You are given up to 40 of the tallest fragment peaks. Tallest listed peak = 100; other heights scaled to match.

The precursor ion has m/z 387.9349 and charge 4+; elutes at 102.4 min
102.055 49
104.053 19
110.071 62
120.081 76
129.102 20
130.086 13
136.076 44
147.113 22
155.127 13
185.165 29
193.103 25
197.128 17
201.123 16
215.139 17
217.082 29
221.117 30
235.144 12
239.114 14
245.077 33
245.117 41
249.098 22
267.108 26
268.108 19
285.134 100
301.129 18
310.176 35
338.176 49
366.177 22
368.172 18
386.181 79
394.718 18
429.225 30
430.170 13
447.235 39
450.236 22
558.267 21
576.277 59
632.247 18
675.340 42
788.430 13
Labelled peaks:
y1 147.113
y2 310.176
y3 447.235
y4 576.277
y5 675.340
y5(2+) 338.176
y6 788.430
y6(2+) 394.718
b2 285.134
b3 386.181
b5 632.247
y1-18 129.102
y1-17 130.086
y3-18 429.225
y4-18 558.267
y7-18(2+) 450.236
b3-18 368.172
int(DE-28) 217.082
int(HT) 239.114
int(DE) 245.077
int(EH-18) 249.098
int(EH) 267.108
int(HY) 301.129
int(VEH) 366.177
int(EHY) 430.170
imm E 102.055
imm M 104.053
imm H 110.071
imm F 120.081
imm Y 136.076
Plausible peptides:
1. FHTMDELVEHYK, probability 99%
Elemental formula: C70H101N17O21S | Monoisotopic mass: 1547.7079 Da | Intensity explained: 82% | Observed mass: 1547.710 Da | Order taken from the database: F1-H2, M4-D5

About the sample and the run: Sample species: Homo sapiens. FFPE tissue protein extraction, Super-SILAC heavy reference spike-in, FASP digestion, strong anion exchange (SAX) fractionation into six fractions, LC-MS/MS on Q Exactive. The sample: material: prostate tissue (FFPE radical prostatectomy); extract: whole cell protein extract, SAX fractionated; method: Super-SILAC spike-in reference, Q Exactive. Proteolytic enzyme: trypsin. MS/MS fragmentation: HCD.